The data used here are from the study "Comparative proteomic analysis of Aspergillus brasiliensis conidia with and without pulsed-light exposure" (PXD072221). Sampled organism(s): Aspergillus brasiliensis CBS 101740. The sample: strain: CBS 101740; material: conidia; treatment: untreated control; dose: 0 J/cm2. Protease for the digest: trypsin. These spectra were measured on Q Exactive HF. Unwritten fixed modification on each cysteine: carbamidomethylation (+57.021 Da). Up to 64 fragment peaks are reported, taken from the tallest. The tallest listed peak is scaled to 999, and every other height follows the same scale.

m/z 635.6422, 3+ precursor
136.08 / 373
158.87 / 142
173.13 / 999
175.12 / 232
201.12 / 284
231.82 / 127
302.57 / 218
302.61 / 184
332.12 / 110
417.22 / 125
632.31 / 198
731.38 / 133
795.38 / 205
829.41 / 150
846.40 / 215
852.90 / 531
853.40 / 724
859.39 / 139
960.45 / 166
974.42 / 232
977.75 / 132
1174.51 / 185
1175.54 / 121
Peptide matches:
- TVDLERDMVDVTNNQR - 99%
Precursor error: -0.5 ppm
Matched intensity: 70%
Bond coverage: 9 of 15
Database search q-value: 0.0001
From protein: Catalase (ASPBRDRAFT_130627, A0A1L9UD77)
Protein's organism: Aspergillus brasiliensis
Observed mass: 1903.905 Da
Assignments:
136.08 / 373 = unknown
158.87 / 142 = unknown
173.13 / 999 = a2
175.12 / 232 = y1
201.12 / 284 = b2
231.82 / 127 = unknown
302.57 / 218 = unknown
302.61 / 184 = unknown
332.12 / 110 = unknown
417.22 / 125 = y3
632.31 / 198 = y5
731.38 / 133 = y6
795.38 / 205 = y13++
829.41 / 150 = b7
846.40 / 215 = y7
852.90 / 531 = y14++
853.40 / 724 = y14++ iso1
859.39 / 139 = unknown
960.45 / 166 = b8
974.42 / 232 = unknown
977.75 / 132 = unknown
1174.51 / 185 = y10-NH3
1175.54 / 121 = unknown